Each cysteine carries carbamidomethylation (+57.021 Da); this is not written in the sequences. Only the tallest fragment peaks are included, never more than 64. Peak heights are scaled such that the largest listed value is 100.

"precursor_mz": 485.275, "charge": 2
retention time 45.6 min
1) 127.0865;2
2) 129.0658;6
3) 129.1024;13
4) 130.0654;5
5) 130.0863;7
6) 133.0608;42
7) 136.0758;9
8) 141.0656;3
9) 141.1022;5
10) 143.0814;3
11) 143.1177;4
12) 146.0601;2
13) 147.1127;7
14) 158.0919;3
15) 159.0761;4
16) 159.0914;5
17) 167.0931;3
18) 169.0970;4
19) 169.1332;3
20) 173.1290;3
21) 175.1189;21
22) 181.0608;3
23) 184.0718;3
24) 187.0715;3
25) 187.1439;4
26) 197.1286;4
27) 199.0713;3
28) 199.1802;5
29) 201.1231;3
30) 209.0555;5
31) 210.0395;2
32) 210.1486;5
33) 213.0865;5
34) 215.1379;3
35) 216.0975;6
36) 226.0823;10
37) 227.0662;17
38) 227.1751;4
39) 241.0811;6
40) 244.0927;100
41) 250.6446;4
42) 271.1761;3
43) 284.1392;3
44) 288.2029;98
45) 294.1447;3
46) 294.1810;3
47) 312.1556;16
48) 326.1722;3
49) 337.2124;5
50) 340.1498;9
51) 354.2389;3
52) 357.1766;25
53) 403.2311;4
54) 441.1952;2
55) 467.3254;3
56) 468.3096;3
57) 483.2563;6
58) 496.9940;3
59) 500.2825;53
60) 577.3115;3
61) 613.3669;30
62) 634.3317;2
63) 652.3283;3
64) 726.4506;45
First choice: DQLLPN[+0.9840]LR
Confidence: high, 99%
Modifications: deamidation on N6
Intensity explained: 67%
Bond coverage: 6 of 7
Source protein: Pterin-4-alpha-carbinolamine dehydratase (PCBD1, P61457)
Stretches of unproven order: D1-Q2
Annotated peaks:
158.09  y1-NH3
175.12  y1
199.18  internal LL-CO
213.09  internal PN[+0.9840]
216.10  a2
226.08  b2-H2O
227.07  b2-NH3
227.18  internal LL
244.09  b2
250.64  y4++
271.18  y2-NH3
288.20  y2
326.17  internal LPN[+0.9840]
340.15  b3-NH3
357.18  b3
403.23  y3
483.26  y4-NH3
500.28  y4
613.37  y5
726.45  y6

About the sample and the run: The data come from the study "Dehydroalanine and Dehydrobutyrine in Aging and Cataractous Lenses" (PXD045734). Taxonomy: Homo sapiens. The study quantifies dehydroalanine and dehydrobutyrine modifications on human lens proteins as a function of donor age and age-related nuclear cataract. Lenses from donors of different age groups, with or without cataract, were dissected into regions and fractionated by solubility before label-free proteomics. Sample details: material: lens fiber cells; extract: urea-insoluble fraction; lens region: outer nucleus. The proteins were cleaved with trypsin. Instrument: Q Exactive; fragmentation: HCD.